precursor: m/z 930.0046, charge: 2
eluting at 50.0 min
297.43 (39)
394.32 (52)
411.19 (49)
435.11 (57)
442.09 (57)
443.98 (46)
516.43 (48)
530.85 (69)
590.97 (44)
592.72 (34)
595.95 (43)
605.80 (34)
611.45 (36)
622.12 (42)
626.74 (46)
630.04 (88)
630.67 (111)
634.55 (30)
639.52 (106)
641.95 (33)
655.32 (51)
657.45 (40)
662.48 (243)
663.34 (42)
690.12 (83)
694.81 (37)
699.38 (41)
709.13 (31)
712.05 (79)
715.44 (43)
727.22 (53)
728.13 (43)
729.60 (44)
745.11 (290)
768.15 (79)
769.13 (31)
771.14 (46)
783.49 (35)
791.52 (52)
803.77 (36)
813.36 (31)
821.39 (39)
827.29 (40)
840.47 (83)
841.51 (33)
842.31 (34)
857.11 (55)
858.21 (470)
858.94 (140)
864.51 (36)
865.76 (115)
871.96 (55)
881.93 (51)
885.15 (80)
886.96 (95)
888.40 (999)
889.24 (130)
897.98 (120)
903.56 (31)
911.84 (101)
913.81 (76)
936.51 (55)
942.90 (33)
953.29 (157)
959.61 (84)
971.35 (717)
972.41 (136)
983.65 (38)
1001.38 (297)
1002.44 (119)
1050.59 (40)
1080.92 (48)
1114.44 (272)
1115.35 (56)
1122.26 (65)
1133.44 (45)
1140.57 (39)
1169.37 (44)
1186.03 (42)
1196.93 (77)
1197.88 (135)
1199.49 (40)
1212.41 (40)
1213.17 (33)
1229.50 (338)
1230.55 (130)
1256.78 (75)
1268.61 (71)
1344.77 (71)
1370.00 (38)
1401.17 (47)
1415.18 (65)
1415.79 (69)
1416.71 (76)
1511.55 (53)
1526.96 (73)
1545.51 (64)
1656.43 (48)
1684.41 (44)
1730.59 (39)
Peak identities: 443.98: y4+ | 630.04: b6+ | 662.48: y6+ | 663.34: y6+ isotope | 727.22: b7-H2O+ | 745.11: b7+ | 858.21: b8+ | 865.76: y16++ | 888.40: y8+ | 889.24: y8+ isotope | 953.29: b9-H2O+ | 971.35: b9+ | 972.41: b9+ isotope | 1001.38: y9+ | 1002.44: y9+ isotope | 1114.44: y10+ | 1115.35: y10+ isotope | 1212.41: y11-NH3+ | 1229.50: y11+ | 1230.55: y11+ isotope | 1268.61: b12+ | 1730.59: y16+
ID: KGESLDDLLPEAFAVVR
Match confidence: 0.99
Chemical formula: C83H135N21O27 | Mass error: +5.9 ppm | Intensity explained: 53% | Source protein: Protein translocase subunit SecA (secA, A0A2T5IMH3) | Position in protein: 54-70 | Organism: Trichococcus patagoniensis | Precursor neutral mass: 1857.995 Da | Order taken from the database: G2-D6, P10-E11, A14-R17

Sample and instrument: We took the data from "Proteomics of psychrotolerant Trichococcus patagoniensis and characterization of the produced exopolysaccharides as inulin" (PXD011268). The origin of the sample is Trichococcus patagoniensis. The study examines cold adaptation in the psychrotolerant bacterium Trichococcus patagoniensis, which grows best at 30 °C but can grow below 0 °C and produces exopolysaccharide in the cold. Proteomes of cells grown at 0 °C and 30 °C were compared in quadruplicate cultures. Each sample was split into 4 gel slices, and the exopolysaccharide was characterised. Conditions of this sample: strain: DSM 18806T; material: cells; treatment: growth at 30 °C; extract: French press lysate, in-gel tryptic digest; fraction: gel slice a. Protein cleavage by trypsin. These are CID spectra acquired on LTQ Orbitrap. Fragment tolerance: 0.5 m/z.